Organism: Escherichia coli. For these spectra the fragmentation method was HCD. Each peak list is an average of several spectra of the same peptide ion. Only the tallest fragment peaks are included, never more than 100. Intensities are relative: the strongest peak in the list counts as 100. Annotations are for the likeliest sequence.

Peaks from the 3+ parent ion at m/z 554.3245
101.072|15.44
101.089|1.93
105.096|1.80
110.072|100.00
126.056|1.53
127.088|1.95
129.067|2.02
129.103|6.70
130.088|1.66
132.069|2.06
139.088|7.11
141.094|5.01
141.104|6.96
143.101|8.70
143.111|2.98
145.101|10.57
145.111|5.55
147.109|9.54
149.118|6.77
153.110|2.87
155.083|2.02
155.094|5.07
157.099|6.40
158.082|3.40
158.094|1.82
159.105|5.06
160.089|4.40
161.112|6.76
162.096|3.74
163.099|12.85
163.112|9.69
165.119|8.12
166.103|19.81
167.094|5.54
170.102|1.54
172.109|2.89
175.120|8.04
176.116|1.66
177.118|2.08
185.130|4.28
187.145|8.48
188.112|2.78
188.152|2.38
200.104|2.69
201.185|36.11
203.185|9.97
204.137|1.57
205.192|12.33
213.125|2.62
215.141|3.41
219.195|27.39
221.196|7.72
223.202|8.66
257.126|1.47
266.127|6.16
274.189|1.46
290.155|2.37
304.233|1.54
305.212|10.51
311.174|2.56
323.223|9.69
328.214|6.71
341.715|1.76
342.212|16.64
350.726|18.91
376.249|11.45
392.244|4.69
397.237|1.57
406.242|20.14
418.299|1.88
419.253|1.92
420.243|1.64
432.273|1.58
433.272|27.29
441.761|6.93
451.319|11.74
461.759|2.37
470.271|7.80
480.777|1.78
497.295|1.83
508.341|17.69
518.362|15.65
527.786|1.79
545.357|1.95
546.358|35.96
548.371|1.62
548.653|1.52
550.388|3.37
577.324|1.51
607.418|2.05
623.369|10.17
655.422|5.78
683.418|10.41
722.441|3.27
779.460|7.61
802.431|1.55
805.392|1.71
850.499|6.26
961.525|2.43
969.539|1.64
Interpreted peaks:
| m/z | ion |
|---|---|
| 451.319 | y1 +K[iTRAQ8plex] |
| 508.341 | y2 +G |
| 623.369 | y3 +D |
| 722.441 | y4 +V |
| 779.460 | y5 +G |
| 850.499 | y6 +A |
| 376.249 | b1 +[iTRAQ8plex]-A |
| 433.272 | b2 +G |
| 546.358 | b3 +L |
| 683.418 | b4 +H |
| 342.212 | b4++ |
| 406.242 | b5++ +Q |
| 441.761 | b6++ +A |
| 470.271 | b7++ +G |
| 577.324 | b9++ +VD |
| 961.525 | y7-NH3 |
| 480.777 | y7-H2O++ |
| 397.237 | b5-H2O++ |
| 461.759 | b7-NH3++ |
| 518.362 | a3 |
| 655.422 | a4 |
| 548.653 | precursor-NH3+++ |
| 129.067 | int AG |
| 129.103 | int GV-CO |
| 157.099 | int GV |
| 172.109 | int QA-CO |
| 200.104 | int QA |
| 257.126 | int QAG |
| 266.127 | int HQ |
| 101.072 | Q immonium |
| 110.072 | H immonium |
| 305.212 | cleaved tag |
Top hit: [iTRAQ8plex]-AGLHQAGVDGK[iTRAQ8plex]
Probability: 99%
Other contenders: none
PTMs: an iTRAQ 8-plex tag on the N-terminus and an iTRAQ 8-plex tag on K11; From protein: D-alanyl-D-alanine carboxypeptidase DacB (dacB, P24228); Residues: 403-413; Protein's organism: Escherichia coli; Order not shown by the fragments: none